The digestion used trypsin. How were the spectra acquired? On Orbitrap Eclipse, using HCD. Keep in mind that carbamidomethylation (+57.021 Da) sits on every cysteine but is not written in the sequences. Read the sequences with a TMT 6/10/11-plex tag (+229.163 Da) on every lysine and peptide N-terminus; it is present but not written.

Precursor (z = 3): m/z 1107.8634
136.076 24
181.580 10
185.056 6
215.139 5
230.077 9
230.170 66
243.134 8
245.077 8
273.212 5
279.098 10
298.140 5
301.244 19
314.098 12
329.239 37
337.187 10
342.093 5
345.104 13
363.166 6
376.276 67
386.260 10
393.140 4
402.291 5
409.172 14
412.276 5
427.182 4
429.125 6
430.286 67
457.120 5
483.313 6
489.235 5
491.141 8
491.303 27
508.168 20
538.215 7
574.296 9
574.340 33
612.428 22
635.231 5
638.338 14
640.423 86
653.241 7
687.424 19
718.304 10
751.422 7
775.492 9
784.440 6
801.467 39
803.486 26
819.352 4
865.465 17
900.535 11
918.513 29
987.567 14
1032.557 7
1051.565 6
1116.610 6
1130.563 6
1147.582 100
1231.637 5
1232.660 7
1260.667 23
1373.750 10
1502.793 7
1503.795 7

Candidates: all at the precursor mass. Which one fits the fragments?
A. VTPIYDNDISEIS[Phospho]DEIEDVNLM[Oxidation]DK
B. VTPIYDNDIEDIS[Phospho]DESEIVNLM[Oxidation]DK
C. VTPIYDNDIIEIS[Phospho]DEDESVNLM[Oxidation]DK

Chosen: C (VTPIYDNDIIEIS[Phospho]DEDESVNLM[Oxidation]DK). Looking at matched b and y ions, we get 13 for A, 13 for B and 16 for C.

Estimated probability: 0.90
Runners-up: VTPIYDNDIIEISDEDES[Phospho]VNLM[Oxidation]DK, probability 0.05
Identified fragments for the first candidate: imm(Y) at 136.076, int. IE-CO at 215.139, int. DN at 230.077, cleaved tag at 230.170, int. IE at 243.134, int. DE at 245.077, int. YD at 279.098, a1 at 301.244, b1 at 329.239, int. DND at 345.104, y1 at 376.276, int. YDN at 393.140, a2 at 402.291, b2-H2O at 412.276, b2 at 430.286, int. PIYD at 489.235, y2 at 491.303, int. YDND at 508.168, y3-CH4SO at 574.340, a4 at 612.428, y3 at 638.338, b4 at 640.423, y4-CH4SO at 687.424, int. PIYDND at 718.304, y4 at 751.422, a5 at 775.492, y5-CH4SO at 801.467, b5 at 803.486, y5 at 865.465, y6-CH4SO at 900.535, b6 at 918.513, y7-CH4SO at 987.567, b7 at 1032.557, y7 at 1051.565, y8-CH4SO at 1116.610, b8-NH3 at 1130.563, b8 at 1147.582, y9-CH4SO at 1231.637, b9 at 1260.667, b10 at 1373.750, b11 at 1502.793, b11 isotope at 1503.795